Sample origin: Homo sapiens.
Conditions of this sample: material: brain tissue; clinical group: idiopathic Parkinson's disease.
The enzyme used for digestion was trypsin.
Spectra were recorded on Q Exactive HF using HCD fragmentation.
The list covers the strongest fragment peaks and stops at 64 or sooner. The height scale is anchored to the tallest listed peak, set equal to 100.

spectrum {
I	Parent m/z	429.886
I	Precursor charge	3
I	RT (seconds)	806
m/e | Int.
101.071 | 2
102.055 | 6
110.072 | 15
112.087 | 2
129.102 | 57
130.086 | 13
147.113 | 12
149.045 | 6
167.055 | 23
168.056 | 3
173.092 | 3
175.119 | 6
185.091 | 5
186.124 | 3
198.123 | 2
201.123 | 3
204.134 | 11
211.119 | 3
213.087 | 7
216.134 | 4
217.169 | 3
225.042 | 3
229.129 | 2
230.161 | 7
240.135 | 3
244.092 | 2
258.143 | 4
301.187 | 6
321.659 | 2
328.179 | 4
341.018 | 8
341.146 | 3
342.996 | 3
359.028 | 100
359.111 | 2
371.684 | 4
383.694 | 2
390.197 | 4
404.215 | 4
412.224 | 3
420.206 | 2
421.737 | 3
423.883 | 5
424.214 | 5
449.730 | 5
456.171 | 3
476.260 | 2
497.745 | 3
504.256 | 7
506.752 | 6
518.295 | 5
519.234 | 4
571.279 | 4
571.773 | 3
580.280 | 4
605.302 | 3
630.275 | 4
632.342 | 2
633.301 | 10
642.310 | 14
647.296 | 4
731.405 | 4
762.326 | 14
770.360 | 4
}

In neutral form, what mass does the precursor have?
The m/z less the proton mass (1.00728), all multiplied by 3, is 1286.636 Da.

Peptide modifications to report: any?
No, there is none to report.

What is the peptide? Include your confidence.
ARFEEHKNEK (confidence 0.99)

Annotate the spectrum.
129.102 y1-H2O
110.072 imm H
130.086 y1-NH3
147.113 y1
633.301 b5
504.256 b4
506.752 b8²⁺
102.055 imm E
424.214 precursor-NH3³⁺
423.883 precursor-H2O³⁺
449.730 b7²⁺
518.295 y4
571.279 b9²⁺
328.179 y5²⁺
770.360 b6
390.197 y3
258.143 y2-H2O
605.302 a5
497.745 b8-H2O²⁺
211.119 b2-NH3
476.260 a4
383.694 y6-H2O²⁺
112.087 imm R-NH3

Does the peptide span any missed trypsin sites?
2, located after R2 and K7.

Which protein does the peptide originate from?
NADH dehydrogenase [ubiquinone] 1 beta subcomplex subunit 9 (NDUFB9, Q9Y6M9), residues 46 to 55.

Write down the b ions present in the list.
b4, b5, b6, b7, b8 and b9.